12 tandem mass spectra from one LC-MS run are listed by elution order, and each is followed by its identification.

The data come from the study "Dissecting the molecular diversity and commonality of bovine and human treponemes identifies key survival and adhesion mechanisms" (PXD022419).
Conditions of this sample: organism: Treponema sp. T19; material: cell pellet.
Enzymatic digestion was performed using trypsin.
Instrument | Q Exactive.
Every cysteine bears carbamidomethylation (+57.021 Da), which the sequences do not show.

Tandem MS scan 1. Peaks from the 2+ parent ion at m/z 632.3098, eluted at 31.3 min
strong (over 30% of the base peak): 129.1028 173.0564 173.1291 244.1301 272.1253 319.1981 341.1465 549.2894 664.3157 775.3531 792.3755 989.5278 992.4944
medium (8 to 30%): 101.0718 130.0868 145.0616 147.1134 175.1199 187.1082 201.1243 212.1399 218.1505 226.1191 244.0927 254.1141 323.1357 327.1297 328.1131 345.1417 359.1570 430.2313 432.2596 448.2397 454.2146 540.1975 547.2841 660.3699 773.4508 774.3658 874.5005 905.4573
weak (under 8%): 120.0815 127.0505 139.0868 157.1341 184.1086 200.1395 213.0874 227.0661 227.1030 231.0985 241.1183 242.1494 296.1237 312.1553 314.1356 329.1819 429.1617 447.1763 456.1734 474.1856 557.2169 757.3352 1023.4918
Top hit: DGVSIQDTETAK (99%)
Mods: none
Mass error: +4.8 ppm
Matched intensity: 70%
Cleavages seen: 10 of 11
Order not shown by the fragments: D1-G2
Peak labels:
m/z 129.1028: y1-18
m/z 992.4944: y9
m/z 792.3755: y7
m/z 341.1465: b4-18
m/z 775.3531: y7-17
m/z 664.3157: y6
m/z 549.2894: y5
m/z 319.1981: y3
m/z 173.0564: b2
m/z 244.1301: a3
m/z 272.1253: b3
m/z 147.1134: y1
m/z 905.4573: y8
m/z 218.1505: y2
m/z 101.0718: Imm-Q
m/z 448.2397: y4
m/z 201.1243: y2-17
m/z 244.0927: int QD
m/z 359.1570: b4
m/z 187.1082: int VS
m/z 145.0616: a2
m/z 130.0868: y1-17
m/z 774.3658: y7-18
m/z 254.1141: b3-18
m/z 430.2313: y4-18
m/z 327.1297: int QDT-18
m/z 345.1417: int QDT
m/z 474.1856: int QDTE
m/z 231.0985: int TE
m/z 200.1395: y2-18
m/z 447.1763: int DTET
m/z 242.1494: int IQ
m/z 213.0874: int TE-18
m/z 329.1819: int SIQ

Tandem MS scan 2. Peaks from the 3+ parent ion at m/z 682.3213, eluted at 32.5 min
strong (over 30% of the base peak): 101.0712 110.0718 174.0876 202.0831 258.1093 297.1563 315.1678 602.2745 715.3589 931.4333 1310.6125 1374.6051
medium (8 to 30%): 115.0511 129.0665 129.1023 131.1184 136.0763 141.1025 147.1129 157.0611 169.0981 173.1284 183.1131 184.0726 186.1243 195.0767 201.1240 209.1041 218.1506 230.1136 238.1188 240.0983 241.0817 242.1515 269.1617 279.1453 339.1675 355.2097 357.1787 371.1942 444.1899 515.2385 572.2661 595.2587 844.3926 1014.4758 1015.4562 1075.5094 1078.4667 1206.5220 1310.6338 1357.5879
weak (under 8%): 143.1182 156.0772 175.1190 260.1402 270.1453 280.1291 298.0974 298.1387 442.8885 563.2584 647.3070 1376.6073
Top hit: NSLQEVPAQM[+15.9949]SELSCHAK (99%)
Mods: oxidation on M10
Mass error: +3.3 ppm
Matched intensity: 78%
Cleavages seen: 14 of 17
Order not shown by the fragments: N1-S2, Q4-E5, P7-A8
Peak labels:
m/z 1374.6051: y12
m/z 297.1563: b3-18
m/z 174.0876: a2
m/z 202.0831: b2
m/z 931.4333: y8
m/z 110.0718: Imm-H
m/z 602.2745: y5
m/z 258.1093: int QE
m/z 315.1678: b3
m/z 715.3589: y6
m/z 1310.6125: y12-64
m/z 101.0712: Imm-Q
m/z 169.0981: int PA
m/z 141.1025: int PA-28
m/z 355.2097: y3
m/z 242.1515: int LQ
m/z 1014.4758: y9-64
m/z 1078.4667: y9
m/z 357.1787: int QEV
m/z 201.1240: y2-17
m/z 515.2385: y4
m/z 184.0726: b2-18
m/z 844.3926: y7
m/z 218.1506: y2
m/z 371.1942: int LQE
m/z 444.1899: int PAQM[+15.9949]
m/z 1357.5879: y12-17
m/z 240.0983: int QE-18
m/z 339.1675: int QEV-18
m/z 595.2587: y10-17^2
m/z 1206.5220: y10
m/z 230.1136: int QE-28
m/z 572.2661: b5
m/z 209.1041: int HA
m/z 129.1023: y1-18
m/z 147.1129: y1
m/z 298.1387: b3-17
m/z 298.0974: int CH

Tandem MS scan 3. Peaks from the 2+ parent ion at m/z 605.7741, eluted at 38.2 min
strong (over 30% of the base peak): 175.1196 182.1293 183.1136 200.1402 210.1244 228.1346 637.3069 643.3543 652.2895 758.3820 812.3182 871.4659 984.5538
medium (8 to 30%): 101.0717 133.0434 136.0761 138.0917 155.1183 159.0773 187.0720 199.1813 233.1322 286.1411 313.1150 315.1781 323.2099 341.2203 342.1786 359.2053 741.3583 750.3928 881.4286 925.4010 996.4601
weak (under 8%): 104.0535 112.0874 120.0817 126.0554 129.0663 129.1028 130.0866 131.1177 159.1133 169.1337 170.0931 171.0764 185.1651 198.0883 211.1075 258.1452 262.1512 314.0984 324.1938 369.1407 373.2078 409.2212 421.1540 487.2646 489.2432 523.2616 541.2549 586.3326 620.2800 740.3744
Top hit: DAVICPYCGR (99%)
Mods: only the fixed ones
Mass error: +5.4 ppm
Matched intensity: 18%
Cleavages seen: 5 of 9
Order not shown by the fragments: D1-A2, P6-G9
Peak labels:
m/z 652.2895: y5
m/z 812.3182: y6
m/z 175.1196: y1
m/z 187.0720: b2
m/z 286.1411: b3
m/z 136.0761: Imm-Y
m/z 159.0773: a2
m/z 925.4010: y7
m/z 133.0434: Imm-C(cam)
m/z 112.0874: Imm-R-17
m/z 258.1452: a3

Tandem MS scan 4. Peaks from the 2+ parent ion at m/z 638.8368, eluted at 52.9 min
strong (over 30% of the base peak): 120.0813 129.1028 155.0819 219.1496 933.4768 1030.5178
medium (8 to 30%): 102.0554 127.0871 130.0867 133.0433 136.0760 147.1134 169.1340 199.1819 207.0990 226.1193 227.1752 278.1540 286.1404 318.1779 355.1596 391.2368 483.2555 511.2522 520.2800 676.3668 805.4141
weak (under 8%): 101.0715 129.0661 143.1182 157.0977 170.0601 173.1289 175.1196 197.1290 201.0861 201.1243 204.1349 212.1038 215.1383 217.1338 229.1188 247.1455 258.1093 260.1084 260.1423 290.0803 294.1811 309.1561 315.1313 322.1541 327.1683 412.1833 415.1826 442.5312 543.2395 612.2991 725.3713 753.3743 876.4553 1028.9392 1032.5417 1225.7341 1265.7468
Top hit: VFPGAEGVEIMK (99%)
Mods: none
Mass error: +4.5 ppm
Matched intensity: 74%
Cleavages seen: 9 of 11
Order not shown by the fragments: V1-F2, G7-V8
Peak labels:
m/z 120.0813: Imm-F
m/z 1030.5178: y10
m/z 219.1496: a2
m/z 933.4768: y9
m/z 129.1028: y1-18
m/z 155.0819: int PG
m/z 147.1134: y1
m/z 278.1540: y2
m/z 226.1193: int PGA
m/z 130.0867: y1-17
m/z 676.3668: y6
m/z 127.0871: int PG-28
m/z 355.1596: int PGAE
m/z 286.1404: int EGV
m/z 391.2368: y3
m/z 520.2800: y4
m/z 102.0554: Imm-E
m/z 805.4141: y7
m/z 511.2522: int PGAEGV
m/z 876.4553: y8
m/z 201.1243: int VE-28
m/z 129.0661: int GA
m/z 101.0715: int GA-28
m/z 247.1455: b2
m/z 229.1188: int VE
m/z 157.0977: int GV
m/z 258.1093: int GAE
m/z 415.1826: int EGVE
m/z 315.1313: int GAEG
m/z 412.1833: int PGAEG
m/z 201.0861: int AE
m/z 260.1423: y2-18

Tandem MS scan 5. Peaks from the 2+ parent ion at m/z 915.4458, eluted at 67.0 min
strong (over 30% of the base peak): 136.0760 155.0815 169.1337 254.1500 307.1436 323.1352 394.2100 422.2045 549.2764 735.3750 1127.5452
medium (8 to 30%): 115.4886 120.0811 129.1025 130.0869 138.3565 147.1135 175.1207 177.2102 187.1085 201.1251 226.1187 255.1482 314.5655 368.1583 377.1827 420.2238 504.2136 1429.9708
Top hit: [-17.0265]-QNPVGPGAYDISVELCK (90%)
Mods: cyclisation to pyroglutamate on the N-terminus
Mass error: +5.7 ppm
Matched intensity: 66%
Cleavages seen: 7 of 16
Order not shown by the fragments: Q1-P3, G5-I11, S12-V13
Peak labels:
m/z 323.1352: b3
m/z 307.1436: y2
m/z 394.2100: a4
m/z 254.1500: int PVG
m/z 549.2764: y4
m/z 735.3750: y6
m/z 422.2045: b4
m/z 136.0760: Imm-Y
m/z 155.0815: int GP
m/z 129.1025: y1-18
m/z 420.2238: y3
m/z 226.1187: int PGA
m/z 504.2136: int PGAYD
m/z 147.1135: y1
m/z 130.0869: y1-17
m/z 201.1251: int IS
m/z 187.1085: int SV

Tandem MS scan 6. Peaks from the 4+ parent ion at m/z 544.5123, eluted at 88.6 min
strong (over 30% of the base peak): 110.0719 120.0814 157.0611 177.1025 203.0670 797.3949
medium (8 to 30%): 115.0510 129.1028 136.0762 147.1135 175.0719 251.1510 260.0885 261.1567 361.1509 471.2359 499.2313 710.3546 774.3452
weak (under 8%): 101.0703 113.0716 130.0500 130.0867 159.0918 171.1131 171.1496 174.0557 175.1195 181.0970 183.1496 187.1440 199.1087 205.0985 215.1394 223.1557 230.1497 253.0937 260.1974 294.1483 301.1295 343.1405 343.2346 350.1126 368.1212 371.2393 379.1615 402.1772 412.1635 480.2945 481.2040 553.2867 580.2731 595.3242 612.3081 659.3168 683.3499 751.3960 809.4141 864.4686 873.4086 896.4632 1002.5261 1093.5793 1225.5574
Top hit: SDGFPTYHLANVVDDHLM[+15.9949]K (90%)
Mods: oxidation on M18
Mass error: +4.5 ppm
Matched intensity: 69%
Cleavages seen: 7 of 18
Order not shown by the fragments: S1-D2, F4-V12, D15-L17
Peak labels:
m/z 120.0814: Imm-F
m/z 110.0719: Imm-H
m/z 177.1025: int GF-28
m/z 203.0670: b2
m/z 129.1028: y1-18
m/z 260.0885: b3
m/z 175.0719: a2
m/z 499.2313: int PTYH
m/z 136.0762: Imm-Y
m/z 251.1510: int HL
m/z 147.1135: y1
m/z 774.3452: y6
m/z 223.1557: int HL-28
m/z 301.1295: int YH
m/z 130.0867: y1-17
m/z 205.0985: int GF
m/z 294.1483: y2
m/z 368.1212: int DDH
m/z 683.3499: int PTYHLA
m/z 379.1615: y6-17^2
m/z 171.1131: int PT-28
m/z 809.4141: y7-64
m/z 481.2040: int DDHL
m/z 659.3168: y5
m/z 873.4086: y7
m/z 199.1087: int PT
m/z 480.2945: y4-64
m/z 402.1772: int TYH
m/z 230.1497: y2-64
m/z 343.2346: y3-64
m/z 595.3242: y5-64
m/z 181.0970: int PT-18
m/z 253.0937: int DH

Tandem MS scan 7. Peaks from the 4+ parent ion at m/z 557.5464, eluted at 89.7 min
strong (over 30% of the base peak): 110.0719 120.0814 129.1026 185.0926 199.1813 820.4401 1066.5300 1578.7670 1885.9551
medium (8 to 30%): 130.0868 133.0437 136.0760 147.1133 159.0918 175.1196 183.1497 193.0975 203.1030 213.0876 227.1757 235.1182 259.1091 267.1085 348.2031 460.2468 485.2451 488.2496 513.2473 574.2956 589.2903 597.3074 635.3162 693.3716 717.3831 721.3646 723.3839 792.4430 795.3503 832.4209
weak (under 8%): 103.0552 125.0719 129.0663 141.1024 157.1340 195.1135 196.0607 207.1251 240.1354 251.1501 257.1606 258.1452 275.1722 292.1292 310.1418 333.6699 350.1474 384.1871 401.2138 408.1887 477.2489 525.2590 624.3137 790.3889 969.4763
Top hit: LIDPPLHEFVPHDKEGQQK (99%)
Mods: none
Mass error: +5.9 ppm
Matched intensity: 74%
Cleavages seen: 12 of 18
Order not shown by the fragments: P4-L6, E8-V10, G16-Q17
Peak labels:
m/z 199.1813: a2
m/z 1066.5300: y9
m/z 110.0719: Imm-H
m/z 120.0814: Imm-F
m/z 129.1026: y1-18
m/z 1885.9551: y16
m/z 1578.7670: y13
m/z 185.0926: int DP-28
m/z 721.3646: y12^2
m/z 832.4209: y7
m/z 147.1133: y1
m/z 130.0868: y1-17
m/z 717.3831: y6
m/z 589.2903: y5
m/z 235.1182: int PH
m/z 227.1757: b2
m/z 723.3839: int PLHEFV
m/z 460.2468: y4
m/z 267.1085: int HE
m/z 213.0876: int DP
m/z 485.2451: y8^2
m/z 513.2473: int HEFV
m/z 348.2031: int PLH
m/z 574.2956: y10-18^2
m/z 624.3137: int PLHEF
m/z 969.4763: y8
m/z 258.1452: y2-17
m/z 195.1135: int PP
m/z 207.1251: int PH-28
m/z 257.1606: y2-18
m/z 251.1501: int LH
m/z 310.1418: int DPP
m/z 350.1474: int PHD
m/z 477.2489: int PLHE
m/z 275.1722: y2
m/z 525.2590: y9-17^2

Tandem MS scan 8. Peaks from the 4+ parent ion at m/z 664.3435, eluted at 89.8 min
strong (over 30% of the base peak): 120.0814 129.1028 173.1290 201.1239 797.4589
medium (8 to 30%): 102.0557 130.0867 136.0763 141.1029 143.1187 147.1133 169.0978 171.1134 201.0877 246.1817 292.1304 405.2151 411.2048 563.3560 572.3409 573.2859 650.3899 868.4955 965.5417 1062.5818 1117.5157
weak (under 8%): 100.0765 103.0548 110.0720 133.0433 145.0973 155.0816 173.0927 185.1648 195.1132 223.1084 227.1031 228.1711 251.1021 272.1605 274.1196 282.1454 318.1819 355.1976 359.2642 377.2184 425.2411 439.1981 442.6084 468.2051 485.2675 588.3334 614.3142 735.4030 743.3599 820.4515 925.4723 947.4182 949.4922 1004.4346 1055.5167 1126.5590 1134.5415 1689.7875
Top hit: AVKGEEECTIKIDSEPAFSGFIVK (99%)
Mods: only the fixed ones
Mass error: +5.3 ppm
Matched intensity: 66%
Cleavages seen: 14 of 23
Order not shown by the fragments: A1-V2, K3-E5, C8-T9, K11-E15, G20-F21
Peak labels:
m/z 120.0814: Imm-F
m/z 129.1028: y1-18
m/z 797.4589: y7
m/z 650.3899: y6
m/z 965.5417: y9
m/z 147.1133: y1
m/z 292.1304: int FSG
m/z 102.0557: Imm-E
m/z 868.4955: y8
m/z 143.1187: a2
m/z 141.1029: b3-18^2
m/z 246.1817: y2
m/z 169.0978: int PA
m/z 130.0867: y1-17
m/z 405.2151: int SGFI
m/z 563.3560: y5
m/z 1117.5157: b10
m/z 171.1134: b2
m/z 485.2675: b5
m/z 743.3599: b7
m/z 318.1819: int GFI
m/z 227.1031: int EP
m/z 133.0433: Imm-C(cam)
m/z 439.1981: int FSGF
m/z 359.2642: y3
m/z 1689.7875: b15
m/z 228.1711: y2-18
m/z 614.3142: b6
m/z 1004.4346: b9
m/z 274.1196: int FSG-18

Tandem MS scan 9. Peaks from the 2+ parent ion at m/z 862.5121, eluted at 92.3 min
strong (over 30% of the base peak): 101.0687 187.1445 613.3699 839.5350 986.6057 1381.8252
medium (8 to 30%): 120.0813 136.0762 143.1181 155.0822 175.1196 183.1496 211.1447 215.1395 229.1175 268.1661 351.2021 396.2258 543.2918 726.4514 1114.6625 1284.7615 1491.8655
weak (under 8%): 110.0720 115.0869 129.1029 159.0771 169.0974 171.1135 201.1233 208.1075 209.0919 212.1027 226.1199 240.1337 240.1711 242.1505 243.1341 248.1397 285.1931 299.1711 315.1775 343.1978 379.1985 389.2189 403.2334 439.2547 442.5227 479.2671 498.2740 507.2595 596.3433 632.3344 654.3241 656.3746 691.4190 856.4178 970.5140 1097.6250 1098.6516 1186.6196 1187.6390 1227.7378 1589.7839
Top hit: TLQPGLQFIIPIVER (99%)
Mods: none
Mass error: +3.7 ppm
Matched intensity: 79%
Cleavages seen: 11 of 14
Order not shown by the fragments: T1-L2, P11-I12, V13-E14
Peak labels:
m/z 1381.8252: y12
m/z 986.6057: y8
m/z 187.1445: a2
m/z 613.3699: y5
m/z 839.5350: y7
m/z 726.4514: y6
m/z 175.1196: y1
m/z 155.0822: int PG
m/z 1491.8655: y13-18
m/z 396.2258: int LQPG
m/z 215.1395: b2
m/z 1284.7615: y11
m/z 1114.6625: y9
m/z 120.0813: Imm-F
m/z 143.1181: int GL-28
m/z 211.1447: int IP
m/z 183.1496: int IP-28
m/z 268.1661: int PGL
m/z 543.2918: int PGLQF
m/z 229.1175: int VE
m/z 201.1233: int VE-28
m/z 656.3746: int PGLQFI
m/z 343.1978: b3
m/z 1097.6250: y9-17
m/z 1227.7378: y10
m/z 299.1711: int GLQ
m/z 171.1135: int GL
m/z 389.2189: int LQF
m/z 403.2334: y3
m/z 596.3433: y5-17
m/z 242.1505: int LQ
m/z 226.1199: int QP
m/z 439.2547: int PIVE
m/z 691.4190: y12^2
m/z 479.2671: b5-18

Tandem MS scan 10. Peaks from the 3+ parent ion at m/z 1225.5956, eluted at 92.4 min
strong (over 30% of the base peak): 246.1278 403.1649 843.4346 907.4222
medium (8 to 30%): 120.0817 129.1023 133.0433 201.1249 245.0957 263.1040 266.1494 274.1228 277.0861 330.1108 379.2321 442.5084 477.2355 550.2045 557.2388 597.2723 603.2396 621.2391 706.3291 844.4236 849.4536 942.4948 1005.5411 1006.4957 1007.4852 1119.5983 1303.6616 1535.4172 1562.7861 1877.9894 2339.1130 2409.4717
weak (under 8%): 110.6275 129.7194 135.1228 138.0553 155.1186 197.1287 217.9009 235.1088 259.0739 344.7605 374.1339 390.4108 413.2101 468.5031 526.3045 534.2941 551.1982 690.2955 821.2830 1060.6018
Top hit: CLEM[+15.9949]ALDGTLDGLSASM[+15.9949]LTTLDDTLRPLSQNYK (90%)
Mods: oxidation on M4 and oxidation on M17
Mass error: +3.4 ppm
Matched intensity: 32%
Cleavages seen: 8 of 32
Order not shown by the fragments: C1-L2, L6-M17, L18-T20, L21-L25, P27-K33
Peak labels:
m/z 246.1278: a2
m/z 403.1649: b3
m/z 274.1228: b2
m/z 849.4536: y7
m/z 557.2388: b5-64
m/z 621.2391: b5
m/z 129.1023: y1-18
m/z 1877.9894: y16
m/z 1562.7861: y13
m/z 133.0433: a1
m/z 550.2045: b4
m/z 1005.5411: y8

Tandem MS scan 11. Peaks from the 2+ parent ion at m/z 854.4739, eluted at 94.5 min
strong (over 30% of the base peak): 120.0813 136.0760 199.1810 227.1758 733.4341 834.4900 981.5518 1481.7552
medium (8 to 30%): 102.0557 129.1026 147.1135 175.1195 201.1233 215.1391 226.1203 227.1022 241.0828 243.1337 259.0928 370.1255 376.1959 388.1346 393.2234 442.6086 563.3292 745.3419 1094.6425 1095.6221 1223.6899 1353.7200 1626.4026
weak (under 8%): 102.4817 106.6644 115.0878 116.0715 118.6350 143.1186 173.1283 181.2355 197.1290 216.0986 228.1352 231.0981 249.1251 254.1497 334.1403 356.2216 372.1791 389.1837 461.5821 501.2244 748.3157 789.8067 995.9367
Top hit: LIEEEIFTGLGIAFR (99%)
Mods: none
Mass error: +5.2 ppm
Matched intensity: 69%
Cleavages seen: 10 of 14
Order not shown by the fragments: G9-L10, G11-I12, A13-F14
Peak labels:
m/z 981.5518: y9
m/z 199.1810: a2
m/z 120.0813: Imm-F
m/z 834.4900: y8
m/z 1481.7552: y13
m/z 227.1758: b2
m/z 733.4341: y7
m/z 1094.6425: y10
m/z 241.0828: int EE-18
m/z 243.1337: int IE
m/z 259.0928: int EE
m/z 388.1346: int EEE
m/z 175.1195: y1
m/z 215.1391: int IE-28
m/z 563.3292: y5
m/z 370.1255: int EEE-18
m/z 102.0557: Imm-E
m/z 1223.6899: y11
m/z 393.2234: y3
m/z 376.1959: y3-17
m/z 372.1791: int IEE
m/z 356.2216: b3
m/z 249.1251: int FT
m/z 228.1352: int GLG
m/z 231.0981: int EE-28

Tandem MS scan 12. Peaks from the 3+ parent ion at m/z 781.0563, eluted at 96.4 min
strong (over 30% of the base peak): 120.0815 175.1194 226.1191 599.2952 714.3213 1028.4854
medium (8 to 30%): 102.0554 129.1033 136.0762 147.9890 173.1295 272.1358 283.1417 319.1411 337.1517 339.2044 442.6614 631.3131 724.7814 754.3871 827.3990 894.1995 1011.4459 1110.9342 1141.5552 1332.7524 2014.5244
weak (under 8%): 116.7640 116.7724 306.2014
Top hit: NGFEPQLIETALNSLDFYNR (90%)
Mods: none
Mass error: +3.6 ppm
Matched intensity: 64%
Cleavages seen: 6 of 19
Order not shown by the fragments: N1-F3, E4-A11, L12-S14, F17-N19
Peak labels:
m/z 120.0815: Imm-F
m/z 599.2952: y4
m/z 226.1191: int PQ
m/z 714.3213: y5
m/z 175.1194: y1
m/z 319.1411: b3
m/z 339.2044: int PQL
m/z 1141.5552: y9
m/z 827.3990: y6
m/z 1011.4459: y8-17
m/z 136.0762: Imm-Y
m/z 102.0554: Imm-E
m/z 272.1358: y2-17